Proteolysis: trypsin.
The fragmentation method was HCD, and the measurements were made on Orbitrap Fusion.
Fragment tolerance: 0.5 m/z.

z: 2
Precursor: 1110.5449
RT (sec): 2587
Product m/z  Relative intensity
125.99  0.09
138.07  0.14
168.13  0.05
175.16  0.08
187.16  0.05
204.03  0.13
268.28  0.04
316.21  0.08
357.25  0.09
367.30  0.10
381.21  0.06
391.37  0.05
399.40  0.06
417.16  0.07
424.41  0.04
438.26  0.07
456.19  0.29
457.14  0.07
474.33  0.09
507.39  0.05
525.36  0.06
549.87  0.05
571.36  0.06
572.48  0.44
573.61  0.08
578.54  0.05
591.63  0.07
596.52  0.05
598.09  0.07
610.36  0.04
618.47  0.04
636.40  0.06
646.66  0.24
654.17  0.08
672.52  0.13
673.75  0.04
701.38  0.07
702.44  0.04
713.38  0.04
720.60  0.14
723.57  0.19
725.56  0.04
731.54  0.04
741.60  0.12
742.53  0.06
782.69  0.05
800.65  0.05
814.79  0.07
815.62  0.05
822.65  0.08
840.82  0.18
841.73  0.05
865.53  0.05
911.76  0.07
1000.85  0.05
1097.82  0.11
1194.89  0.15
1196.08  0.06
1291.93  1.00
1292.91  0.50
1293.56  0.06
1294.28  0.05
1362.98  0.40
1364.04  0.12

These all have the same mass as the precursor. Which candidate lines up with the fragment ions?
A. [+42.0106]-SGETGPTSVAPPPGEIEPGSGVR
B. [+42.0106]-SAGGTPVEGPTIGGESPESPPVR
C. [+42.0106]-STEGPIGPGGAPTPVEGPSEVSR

A.

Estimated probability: 99%
Ion assignments:
mz,ion
175.16,y1
187.16,b2
316.21,b3
399.40,b4-H2O
456.19,b5-H2O
457.14,b5-H2O+i
474.33,b5
571.36,b6
572.48,y6
573.61,y6+i
598.09,y12(2+)
646.66,y13(2+)
672.52,b7
701.38,y7
741.60,b8-H2O
742.53,b8-H2O+i
814.79,y8
840.82,b9-H2O
841.73,b9-H2O+i
911.76,b10-H2O
1000.85,y10
1097.82,y11
1194.89,y12
1196.08,y12+i
1291.93,y13
1292.91,y13+i
1362.98,y14
1364.04,y14+i